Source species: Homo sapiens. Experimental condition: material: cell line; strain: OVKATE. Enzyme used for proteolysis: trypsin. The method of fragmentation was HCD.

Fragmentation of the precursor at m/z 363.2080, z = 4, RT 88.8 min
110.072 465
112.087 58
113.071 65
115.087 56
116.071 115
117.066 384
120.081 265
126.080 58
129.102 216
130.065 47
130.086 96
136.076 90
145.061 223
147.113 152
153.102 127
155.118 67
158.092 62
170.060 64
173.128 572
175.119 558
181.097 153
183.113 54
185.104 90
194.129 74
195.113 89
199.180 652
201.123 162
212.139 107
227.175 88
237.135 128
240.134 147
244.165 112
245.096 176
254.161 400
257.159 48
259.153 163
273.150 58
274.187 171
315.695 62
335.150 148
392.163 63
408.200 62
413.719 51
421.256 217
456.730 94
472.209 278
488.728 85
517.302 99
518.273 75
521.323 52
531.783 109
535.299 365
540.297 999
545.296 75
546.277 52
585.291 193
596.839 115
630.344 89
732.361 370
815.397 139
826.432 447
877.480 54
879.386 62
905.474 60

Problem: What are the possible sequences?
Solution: GSLLPRPGHNFVR (very high, 99%)

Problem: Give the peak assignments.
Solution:
ion	m/z
y1	175.119
y2	274.187
y3	421.256
y4	535.299
y7	826.432
y7++	413.719
y9++	540.297
y10++	596.839
b2	145.061
y1-NH3	158.092
y2-NH3	257.159
y4-NH3	518.273
y9-NH3++	531.783
b3-H2O	240.134
a2	117.066
internal SL-CO	173.128
internal SL-H2O	183.113
internal LL-CO	199.180
internal SL	201.123
internal LL	227.175
internal PR	254.161
internal PRPGH	545.296
imm. H	110.072
imm. R-NH3	112.087
imm. F	120.081

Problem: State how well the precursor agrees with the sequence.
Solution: A theoretical m/z of 363.2073 puts the error at +1.9 ppm.